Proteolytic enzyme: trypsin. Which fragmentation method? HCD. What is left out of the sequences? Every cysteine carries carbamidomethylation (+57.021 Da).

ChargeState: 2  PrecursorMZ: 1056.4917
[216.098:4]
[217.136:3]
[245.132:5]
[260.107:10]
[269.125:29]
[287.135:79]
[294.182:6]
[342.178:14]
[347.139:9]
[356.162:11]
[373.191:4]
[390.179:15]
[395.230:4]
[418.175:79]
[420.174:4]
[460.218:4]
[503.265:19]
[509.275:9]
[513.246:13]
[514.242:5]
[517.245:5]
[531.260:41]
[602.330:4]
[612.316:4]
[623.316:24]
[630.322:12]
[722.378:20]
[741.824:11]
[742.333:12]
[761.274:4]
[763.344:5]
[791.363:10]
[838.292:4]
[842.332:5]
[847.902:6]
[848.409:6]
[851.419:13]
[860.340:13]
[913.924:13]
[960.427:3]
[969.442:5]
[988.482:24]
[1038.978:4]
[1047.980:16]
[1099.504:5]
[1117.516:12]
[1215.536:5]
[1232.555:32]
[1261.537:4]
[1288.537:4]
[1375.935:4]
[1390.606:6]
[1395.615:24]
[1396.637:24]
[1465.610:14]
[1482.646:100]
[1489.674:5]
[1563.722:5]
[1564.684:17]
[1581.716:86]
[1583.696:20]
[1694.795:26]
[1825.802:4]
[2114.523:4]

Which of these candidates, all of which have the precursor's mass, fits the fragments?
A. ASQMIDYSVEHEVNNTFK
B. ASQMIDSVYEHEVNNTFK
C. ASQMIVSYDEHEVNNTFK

Final answer: C, ASQMIVSYDEHEVNNTFK. How many b and y ions match? 18 for A, 18 for B and 23 for C.

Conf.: secure
What each peak is: 216.098 (int. SQ) | 217.136 (int. MI-CO) | 245.132 (int. MI) | 260.107 (int. QM) | 269.125 (b3-H2O) | 287.135 (b3) | 294.182 (y2) | 347.139 (int. SQM) | 373.191 (int. QMI) | 390.179 (a4) | 395.230 (y3) | 418.175 (b4) | 503.265 (a5) | 509.275 (y4) | 513.246 (b5-H2O) | 514.242 (b5-NH3) | 531.260 (b5) | 602.330 (a6) | 612.316 (b6-H2O) | 623.316 (y5) | 630.322 (b6) | 722.378 (y6) | 741.824 (y12²⁺) | 791.363 (y13²⁺) | 847.902 (y14²⁺) | 848.409 (y14²⁺ isotope) | 851.419 (y7) | 988.482 (y8) | 1047.980 (p-NH3²⁺) | 1099.504 (y9-H2O) | 1117.516 (y9) | 1215.536 (y10-NH3) | 1232.555 (y10) | 1261.537 (b11) | 1390.606 (b12) | 1395.615 (y11) | 1465.610 (y12-NH3) | 1482.646 (y12) | 1489.674 (b13) | 1563.722 (y13-H2O) | 1564.684 (y13-NH3) | 1581.716 (y13) | 1694.795 (y14)